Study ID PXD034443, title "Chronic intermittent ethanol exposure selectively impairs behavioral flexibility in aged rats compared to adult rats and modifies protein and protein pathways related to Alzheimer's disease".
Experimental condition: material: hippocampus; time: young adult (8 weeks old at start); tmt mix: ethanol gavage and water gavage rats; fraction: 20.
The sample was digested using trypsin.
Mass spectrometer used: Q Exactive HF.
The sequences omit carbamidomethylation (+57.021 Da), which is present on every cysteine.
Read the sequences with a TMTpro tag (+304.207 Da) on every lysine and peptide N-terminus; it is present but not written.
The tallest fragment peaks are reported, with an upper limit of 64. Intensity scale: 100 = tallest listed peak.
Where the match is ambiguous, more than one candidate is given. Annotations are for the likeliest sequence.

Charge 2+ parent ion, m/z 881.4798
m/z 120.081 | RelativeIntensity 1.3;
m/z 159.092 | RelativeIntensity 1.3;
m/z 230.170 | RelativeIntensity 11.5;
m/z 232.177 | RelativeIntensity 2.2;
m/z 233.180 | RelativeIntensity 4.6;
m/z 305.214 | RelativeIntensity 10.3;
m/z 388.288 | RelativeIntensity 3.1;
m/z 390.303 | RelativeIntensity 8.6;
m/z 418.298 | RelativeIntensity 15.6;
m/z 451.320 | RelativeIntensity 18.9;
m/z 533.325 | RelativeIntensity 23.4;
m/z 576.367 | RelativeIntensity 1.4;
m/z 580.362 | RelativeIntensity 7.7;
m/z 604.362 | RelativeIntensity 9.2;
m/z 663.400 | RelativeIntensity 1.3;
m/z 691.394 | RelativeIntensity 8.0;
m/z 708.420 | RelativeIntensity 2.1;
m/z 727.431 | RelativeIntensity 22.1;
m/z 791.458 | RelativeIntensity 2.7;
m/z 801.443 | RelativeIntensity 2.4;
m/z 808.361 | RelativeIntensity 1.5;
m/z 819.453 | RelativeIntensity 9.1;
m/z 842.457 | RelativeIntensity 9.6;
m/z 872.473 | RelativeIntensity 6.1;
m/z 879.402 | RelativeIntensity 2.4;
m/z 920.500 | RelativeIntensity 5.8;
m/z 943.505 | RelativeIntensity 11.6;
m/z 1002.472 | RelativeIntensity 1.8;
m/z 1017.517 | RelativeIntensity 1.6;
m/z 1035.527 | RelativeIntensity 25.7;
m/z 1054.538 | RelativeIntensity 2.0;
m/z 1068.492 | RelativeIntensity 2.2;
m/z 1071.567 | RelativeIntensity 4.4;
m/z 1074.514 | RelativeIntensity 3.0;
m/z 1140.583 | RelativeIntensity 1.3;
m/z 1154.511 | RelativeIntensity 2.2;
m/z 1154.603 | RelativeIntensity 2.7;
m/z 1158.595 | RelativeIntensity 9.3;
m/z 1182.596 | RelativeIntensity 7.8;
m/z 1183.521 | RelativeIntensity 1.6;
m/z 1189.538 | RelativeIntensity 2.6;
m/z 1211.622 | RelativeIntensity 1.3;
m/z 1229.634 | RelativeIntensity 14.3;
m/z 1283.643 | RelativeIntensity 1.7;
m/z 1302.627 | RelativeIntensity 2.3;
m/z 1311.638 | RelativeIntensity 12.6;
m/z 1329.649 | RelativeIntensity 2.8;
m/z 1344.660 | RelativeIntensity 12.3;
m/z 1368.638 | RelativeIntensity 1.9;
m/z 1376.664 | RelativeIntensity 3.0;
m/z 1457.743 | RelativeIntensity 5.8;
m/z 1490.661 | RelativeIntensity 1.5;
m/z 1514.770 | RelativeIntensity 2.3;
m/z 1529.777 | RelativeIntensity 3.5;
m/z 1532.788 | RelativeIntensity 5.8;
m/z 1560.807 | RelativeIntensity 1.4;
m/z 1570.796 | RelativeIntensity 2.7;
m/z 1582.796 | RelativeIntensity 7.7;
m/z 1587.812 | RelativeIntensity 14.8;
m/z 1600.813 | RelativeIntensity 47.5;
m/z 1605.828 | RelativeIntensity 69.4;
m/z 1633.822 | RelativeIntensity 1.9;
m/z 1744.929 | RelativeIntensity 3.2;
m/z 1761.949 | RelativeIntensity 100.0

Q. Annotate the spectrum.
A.
120.081: immonium F
305.214: tag ion
390.303: a1
418.298: b1
451.320: y1
533.325: b2
576.367: a3
580.362: y2
604.362: b3
663.400: a4
691.394: b4
727.431: y3
791.458: a5
801.443: b5-H2O
819.453: b5
842.457: y4
872.473: precursor-H2O++
920.500: b6
943.505: y5
1017.517: b7-H2O
1035.527: b7
1054.538: y6-NH3
1071.567: y6
1140.583: y7-H2O
1154.603: a8
1158.595: y7
1182.596: b8
1211.622: y8-H2O
1229.634: y8
1283.643: a9
1311.638: b9
1344.660: y9
1761.949: precursor

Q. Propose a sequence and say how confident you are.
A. IDASQTDFEK - very strong

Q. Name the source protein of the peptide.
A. Protein transport protein Sec31A (Sec31a, Q9Z2Q1), residues 461 to 470.

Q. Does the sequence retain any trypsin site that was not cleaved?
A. There are none.

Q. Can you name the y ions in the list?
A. y1, y2, y3, y4, y5, y6, y7, y8 and y9.